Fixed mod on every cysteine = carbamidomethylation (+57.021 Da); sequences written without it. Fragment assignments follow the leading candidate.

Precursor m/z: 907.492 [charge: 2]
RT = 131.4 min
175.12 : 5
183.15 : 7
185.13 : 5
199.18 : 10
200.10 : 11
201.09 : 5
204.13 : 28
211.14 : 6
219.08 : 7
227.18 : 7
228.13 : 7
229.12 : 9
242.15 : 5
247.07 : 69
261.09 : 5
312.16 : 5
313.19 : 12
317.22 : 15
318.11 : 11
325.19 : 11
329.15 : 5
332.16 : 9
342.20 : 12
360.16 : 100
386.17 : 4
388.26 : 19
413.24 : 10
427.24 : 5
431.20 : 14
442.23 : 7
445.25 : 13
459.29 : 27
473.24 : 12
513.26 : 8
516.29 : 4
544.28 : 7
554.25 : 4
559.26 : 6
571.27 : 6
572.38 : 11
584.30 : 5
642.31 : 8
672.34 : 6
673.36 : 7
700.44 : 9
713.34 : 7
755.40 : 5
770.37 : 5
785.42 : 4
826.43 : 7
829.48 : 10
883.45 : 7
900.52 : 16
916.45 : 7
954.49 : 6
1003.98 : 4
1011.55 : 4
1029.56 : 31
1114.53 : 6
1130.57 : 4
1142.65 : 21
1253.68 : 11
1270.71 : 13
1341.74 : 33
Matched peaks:
204.13 y2
317.22 y3
388.26 y4
459.29 y5
572.38 y6
700.44 y7
829.48 y8
900.52 y9
1029.56 y10
1142.65 y11
1270.71 y12
1341.74 y13
247.07 b2
360.16 b3
473.24 b4
544.28 b5
672.34 b6
785.42 b7
1011.55 y10-H2O
1253.68 y12-NH3
219.08 a2
332.16 a3
445.25 a4
516.29 a5
185.13 int IA
199.18 int LI-CO
200.10 int AQ
201.09 int EA
227.18 int LI
229.12 int DL
242.15 int QL
313.19 int IAQ
329.15 int AEQ
342.20 int DLI
413.24 int DLIA
442.23 int AQLE
Top hit: MDLIAQLEAEQIAALGK
Conf.: 0.99
Competing matches: -
Elemental formula: C79H136N20O26S | Calculated mass: 1812.9655 Da | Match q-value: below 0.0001 | Protein's organism: Ruegeria pomeroyi | Measured neutral mass: 1812.969 Da

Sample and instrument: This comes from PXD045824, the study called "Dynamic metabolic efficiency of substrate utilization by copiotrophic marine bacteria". The study's record names Alteromonas macleodii and Ruegeria pomeroyi DSS-3. Proteins were subjected to digestion with trypsin. Measured on Orbitrap Fusion.